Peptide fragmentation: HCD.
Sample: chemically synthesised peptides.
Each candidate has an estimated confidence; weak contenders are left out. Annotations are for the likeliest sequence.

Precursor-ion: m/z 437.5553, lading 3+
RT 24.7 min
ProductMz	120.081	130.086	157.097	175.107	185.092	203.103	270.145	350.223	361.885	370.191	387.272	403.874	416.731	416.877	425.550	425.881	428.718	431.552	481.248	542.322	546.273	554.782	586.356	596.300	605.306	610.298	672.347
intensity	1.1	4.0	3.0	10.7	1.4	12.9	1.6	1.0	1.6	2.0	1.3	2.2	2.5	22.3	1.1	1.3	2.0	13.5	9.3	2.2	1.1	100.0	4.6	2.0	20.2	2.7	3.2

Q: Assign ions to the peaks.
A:
387.272  y3
416.731  y6 2+
481.248  y7 2+
554.782  y8 2+
370.191  y8 3+
605.306  y9 2+
403.874  y9 3+
203.103  b2
546.273  y8-NH3 2+
596.300  y9-H2O 2+
185.092  b2-H2O
175.107  a2
431.552  prec-H2O 3+
120.081  immonium F

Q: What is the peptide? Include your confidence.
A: TTFERC[+57.0215]ELVR (99%)